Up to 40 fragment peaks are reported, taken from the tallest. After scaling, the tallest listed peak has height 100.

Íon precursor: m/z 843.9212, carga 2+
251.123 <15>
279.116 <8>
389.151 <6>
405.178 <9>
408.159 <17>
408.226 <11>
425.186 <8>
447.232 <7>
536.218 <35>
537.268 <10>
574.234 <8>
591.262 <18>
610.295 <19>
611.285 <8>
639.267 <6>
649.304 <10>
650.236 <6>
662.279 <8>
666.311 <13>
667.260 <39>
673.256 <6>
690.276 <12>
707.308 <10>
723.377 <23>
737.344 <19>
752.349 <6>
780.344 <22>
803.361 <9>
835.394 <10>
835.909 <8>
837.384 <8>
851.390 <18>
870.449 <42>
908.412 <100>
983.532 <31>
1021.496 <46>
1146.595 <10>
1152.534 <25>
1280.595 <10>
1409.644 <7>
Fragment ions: 666.311 y6; 908.412 y8-H2O; 835.394 prec-NH3²⁺
Plausible peptides:
1. RPFGVGFLM(ox)AGFDEK (0.60)
2. HSASVQIFAPDMQQK (0.10)
More than one sequence is compatible with the scan.
Measured neutral mass: 1685.828 Da
Likely interfering peptide: MFEQMIGNAEEFNK (2+, m/z 844.38): 279.116 b2; 408.159 b3; 408.226 y3; 536.218 b4; 537.268 y4; 667.260 b5; 737.344 y6; 780.344 b6; 851.390 y7; 1021.496 y9; 1152.534 y10; 1280.595 y11; 1409.644 y12

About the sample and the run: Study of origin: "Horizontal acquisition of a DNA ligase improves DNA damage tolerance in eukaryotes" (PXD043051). Sample species: Adineta vaga. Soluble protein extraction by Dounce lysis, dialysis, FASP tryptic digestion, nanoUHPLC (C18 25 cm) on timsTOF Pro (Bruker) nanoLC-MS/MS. Sample conditions: material: whole animal soluble protein extract. Cleaved with trypsin. Analysis was carried out on timsTOF Pro.